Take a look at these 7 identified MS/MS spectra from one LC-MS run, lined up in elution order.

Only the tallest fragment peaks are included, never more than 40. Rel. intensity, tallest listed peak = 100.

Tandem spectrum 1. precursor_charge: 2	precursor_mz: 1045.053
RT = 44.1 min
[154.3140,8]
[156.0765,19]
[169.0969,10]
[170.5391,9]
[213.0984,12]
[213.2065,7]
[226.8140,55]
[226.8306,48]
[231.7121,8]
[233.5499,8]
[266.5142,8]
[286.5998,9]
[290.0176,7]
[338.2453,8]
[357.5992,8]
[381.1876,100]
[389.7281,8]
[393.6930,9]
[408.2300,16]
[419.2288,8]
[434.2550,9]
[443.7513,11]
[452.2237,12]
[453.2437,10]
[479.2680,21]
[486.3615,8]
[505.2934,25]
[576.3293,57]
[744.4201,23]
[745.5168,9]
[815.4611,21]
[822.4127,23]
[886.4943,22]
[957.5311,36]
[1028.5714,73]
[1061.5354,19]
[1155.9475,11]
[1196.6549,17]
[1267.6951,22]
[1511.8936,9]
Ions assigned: y1+ at 156.0765, y2+ at 213.0984, y4+ at 381.1876, y5+ at 452.2237, y9+ at 822.4127, y12+ at 1061.5354, b1+ at 434.2550, b2+ at 505.2934, b3+ at 576.3293, b5+ at 744.4201, b6+ at 815.4611, b7+ at 886.4943, b8+ at 957.5311, b9+ at 1028.5714, b11+ at 1196.6549, b12+ at 1267.6951, internal AP at 169.0969, internal PAAAAA at 453.2437
Suggested sequence: [TMTpro]-EAAPAAAAAPAAPATTAPAGH
Assignment confidence: 99%
Elemental formula: C85[13C]7H146N24[15N]2O29
Precursor neutral mass: 2088.091 Da

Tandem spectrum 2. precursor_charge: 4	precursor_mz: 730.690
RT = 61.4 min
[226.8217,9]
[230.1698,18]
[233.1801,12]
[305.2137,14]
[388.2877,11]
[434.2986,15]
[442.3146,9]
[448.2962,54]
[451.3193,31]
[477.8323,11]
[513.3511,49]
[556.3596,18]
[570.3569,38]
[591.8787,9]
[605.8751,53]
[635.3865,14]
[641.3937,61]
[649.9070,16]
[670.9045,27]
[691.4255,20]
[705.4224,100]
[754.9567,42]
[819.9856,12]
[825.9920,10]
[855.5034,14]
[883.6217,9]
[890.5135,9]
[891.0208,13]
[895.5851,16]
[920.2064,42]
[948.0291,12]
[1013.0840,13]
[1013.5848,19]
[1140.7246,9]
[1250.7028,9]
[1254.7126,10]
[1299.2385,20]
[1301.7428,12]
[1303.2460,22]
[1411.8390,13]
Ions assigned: y1+ at 451.3193, y2+ at 883.6217, y2++ at 442.3146, y3++ at 477.8323, y4++ at 513.3511, y5+ at 1140.7246, y6++ at 635.3865, y7++ at 670.9045, y8+ at 1411.8390, y10++ at 819.9856, y11++ at 855.5034, y12++ at 891.0208, y14++ at 1013.0840, b3+ at 895.5851, b3++ at 448.2962, b5++ at 570.3569, b6++ at 605.8751, b7++ at 641.3937, b8++ at 705.4224, b9++ at 754.9567, b11++ at 825.9920, b12++ at 890.5135, b13++ at 948.0291, whole tag at 305.2137, y14++ isotope at 1013.5848
Suggested sequence: [TMTpro]-K[TMTpro]GTPFAAQVAAEDAAK[TMTpro]K[TMTpro]
Assignment confidence: 99%
Elemental formula: C107[13C]28H223N25[15N]8O36
Precursor neutral mass: 2918.731 Da

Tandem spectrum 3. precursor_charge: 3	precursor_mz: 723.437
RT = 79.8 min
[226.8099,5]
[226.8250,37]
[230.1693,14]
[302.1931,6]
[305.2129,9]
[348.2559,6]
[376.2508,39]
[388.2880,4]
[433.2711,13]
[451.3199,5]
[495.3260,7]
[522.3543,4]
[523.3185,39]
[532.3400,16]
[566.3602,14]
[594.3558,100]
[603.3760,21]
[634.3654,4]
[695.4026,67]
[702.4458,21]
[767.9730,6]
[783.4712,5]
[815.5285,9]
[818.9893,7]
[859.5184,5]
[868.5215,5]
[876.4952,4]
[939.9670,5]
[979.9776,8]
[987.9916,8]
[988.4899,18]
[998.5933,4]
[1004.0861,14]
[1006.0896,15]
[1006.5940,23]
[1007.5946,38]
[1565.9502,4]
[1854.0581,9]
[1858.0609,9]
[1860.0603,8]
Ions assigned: y5+ at 634.3654, y7+ at 876.4952, y11+ at 1565.9502, y11++ at 783.4712, y12++ at 818.9893, y13++ at 868.5215, b1+ at 433.2711, b2+ at 532.3400, b3+ at 603.3760, b9++ at 767.9730, y9-H2O++ at 702.4458, y13-H2O++ at 859.5184, whole tag at 305.2129
Suggested sequence: [TMTpro]-QVAGSLK[TMTpro]LELAQFR
Assignment confidence: 90%
Elemental formula: C86[13C]14H168N22[15N]4O26
Precursor neutral mass: 2167.289 Da

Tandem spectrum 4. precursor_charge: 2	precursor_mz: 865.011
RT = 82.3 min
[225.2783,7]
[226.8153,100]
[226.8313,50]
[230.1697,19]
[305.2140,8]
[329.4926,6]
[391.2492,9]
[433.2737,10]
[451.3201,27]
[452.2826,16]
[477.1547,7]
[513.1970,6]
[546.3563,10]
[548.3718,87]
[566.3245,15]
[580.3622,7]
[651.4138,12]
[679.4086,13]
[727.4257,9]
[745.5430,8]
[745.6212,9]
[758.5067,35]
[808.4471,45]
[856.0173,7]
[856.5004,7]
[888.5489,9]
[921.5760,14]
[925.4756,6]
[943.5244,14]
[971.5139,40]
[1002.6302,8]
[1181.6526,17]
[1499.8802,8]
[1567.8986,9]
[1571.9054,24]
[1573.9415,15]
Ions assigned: y1+ at 451.3201, y2+ at 548.3718, y4+ at 758.5067, y5+ at 921.5760, b1+ at 452.2826, b2+ at 566.3245, b3+ at 679.4086, b4+ at 808.4471, b5+ at 971.5139, b7+ at 1181.6526, a3+ at 651.4138, a5+ at 943.5244, precursor-NH3++ at 856.5004, whole tag at 305.2140
Suggested sequence: [TMTpro]-FNLEYPLPK[TMTpro]
Assignment confidence: 99%
Elemental formula: C71[13C]14H131N13[15N]4O20
Precursor neutral mass: 1728.007 Da

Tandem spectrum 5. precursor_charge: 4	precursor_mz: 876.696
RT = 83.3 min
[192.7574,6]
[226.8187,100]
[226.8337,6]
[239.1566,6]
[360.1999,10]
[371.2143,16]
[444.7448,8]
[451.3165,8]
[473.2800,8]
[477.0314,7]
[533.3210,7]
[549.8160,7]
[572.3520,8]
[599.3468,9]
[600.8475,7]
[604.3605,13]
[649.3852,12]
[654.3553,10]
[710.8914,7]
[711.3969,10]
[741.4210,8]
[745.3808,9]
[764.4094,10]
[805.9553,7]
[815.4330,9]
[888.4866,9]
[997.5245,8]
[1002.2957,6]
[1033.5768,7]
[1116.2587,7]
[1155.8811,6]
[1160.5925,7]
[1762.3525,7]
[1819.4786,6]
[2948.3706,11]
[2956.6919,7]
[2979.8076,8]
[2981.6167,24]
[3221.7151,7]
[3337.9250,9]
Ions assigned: y3+ at 360.1999, y4+ at 473.2800, y5+ at 572.3520, y7+ at 815.4330, b2+ at 533.3210, b3+ at 604.3605, b4+ at 741.4210, b4++ at 371.2143, b5+ at 888.4866, b5++ at 444.7448, b7++ at 549.8160, b8++ at 599.3468, b11++ at 805.9553
Suggested sequence: [TMTpro]-LDAHFPLVVWQTGSGTQTNM[Oxidation]NANEVIANR
Assignment confidence: 90%
Elemental formula: C146[13C]7H240N42[15N]2O48S
Precursor neutral mass: 3502.755 Da

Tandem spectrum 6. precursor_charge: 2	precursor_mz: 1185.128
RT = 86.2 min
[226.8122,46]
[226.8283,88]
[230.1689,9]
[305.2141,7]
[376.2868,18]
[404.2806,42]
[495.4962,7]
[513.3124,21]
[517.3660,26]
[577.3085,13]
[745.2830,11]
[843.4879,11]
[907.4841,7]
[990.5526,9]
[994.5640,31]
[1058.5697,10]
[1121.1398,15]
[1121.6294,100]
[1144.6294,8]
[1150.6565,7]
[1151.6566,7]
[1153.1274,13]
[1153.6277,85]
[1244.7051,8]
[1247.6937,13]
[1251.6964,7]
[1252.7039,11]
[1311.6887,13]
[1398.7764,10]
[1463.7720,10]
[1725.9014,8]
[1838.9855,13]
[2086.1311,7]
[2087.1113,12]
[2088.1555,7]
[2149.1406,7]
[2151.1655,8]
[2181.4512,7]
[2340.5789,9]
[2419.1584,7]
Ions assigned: y5+ at 577.3085, y10+ at 1058.5697, b1+ at 404.2806, b2+ at 517.3660, b5+ at 907.4841, b9+ at 1311.6887, y5-CH4SO+ at 513.3124, y10-CH4SO+ at 994.5640, y12-CH4SO+ at 1150.6565, y13-CH4SO+ at 1251.6964, y14-CH4SO+ at 1398.7764, b5-CH4SO+ at 843.4879, b6-CH4SO+ at 990.5526, b9-CH4SO+ at 1247.6937, a1+ at 376.2868, precursor-CH4SO++ at 1153.1274, whole tag at 305.2141, y12-CH4SO+ isotope at 1151.6566
Suggested sequence: [TMTpro]-VLM[Oxidation]QDFTGVPAVVDLAAM[Oxidation]R
Assignment confidence: 90%
Elemental formula: C98[13C]7H174N24[15N]2O31S2
Precursor neutral mass: 2368.241 Da

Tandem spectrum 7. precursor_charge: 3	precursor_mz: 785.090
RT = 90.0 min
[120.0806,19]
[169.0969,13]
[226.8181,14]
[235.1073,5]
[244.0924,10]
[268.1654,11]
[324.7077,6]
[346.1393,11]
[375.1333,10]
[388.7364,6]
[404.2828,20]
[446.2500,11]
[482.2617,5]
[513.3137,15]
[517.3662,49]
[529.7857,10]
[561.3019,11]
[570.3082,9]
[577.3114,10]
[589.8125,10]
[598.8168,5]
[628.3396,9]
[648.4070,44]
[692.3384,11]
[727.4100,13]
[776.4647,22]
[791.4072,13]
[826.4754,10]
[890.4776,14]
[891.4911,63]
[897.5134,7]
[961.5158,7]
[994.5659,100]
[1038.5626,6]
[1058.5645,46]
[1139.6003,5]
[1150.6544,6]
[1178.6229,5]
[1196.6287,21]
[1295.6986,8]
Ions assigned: y5+ at 577.3114, y6+ at 692.3384, y7+ at 791.4072, y8+ at 890.4776, y9+ at 961.5158, y10+ at 1058.5645, y10++ at 529.7857, b1+ at 404.2828, b2+ at 517.3662, b3+ at 648.4070, b4+ at 776.4647, b5+ at 891.4911, b6+ at 1038.5626, b7+ at 1139.6003, b8+ at 1196.6287, b9+ at 1295.6986, y5-CH4SO+ at 513.3137, y6-CH4SO+ at 628.3396, y7-CH4SO+ at 727.4100, y8-CH4SO+ at 826.4754, y9-CH4SO+ at 897.5134, y10-CH4SO+ at 994.5659, y12-CH4SO+ at 1150.6544, b8-H2O+ at 1178.6229, internal PA at 169.0969, internal QD at 244.0924, internal VPA at 268.1654, internal MQD at 375.1333, internal PAVVD at 482.2617, imm. F at 120.0806
Suggested sequence: [TMTpro]-VLMQDFTGVPAVVDLAAM[Oxidation]R
Assignment confidence: 99%
Elemental formula: C98[13C]7H174N24[15N]2O30S2
Precursor neutral mass: 2352.248 Da

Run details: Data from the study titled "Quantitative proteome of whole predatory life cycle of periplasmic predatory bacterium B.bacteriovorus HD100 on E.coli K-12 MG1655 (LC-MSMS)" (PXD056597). Taxon: Bdellovibrio bacteriovorus HD100. Sample conditions: strain: HD100 and K-12 MG1655; material: cell pellet; genotype: wild type; medium: Ca/HEPES buffer. The protease used was trypsin. Which instrument? Orbitrap Fusion Lumos.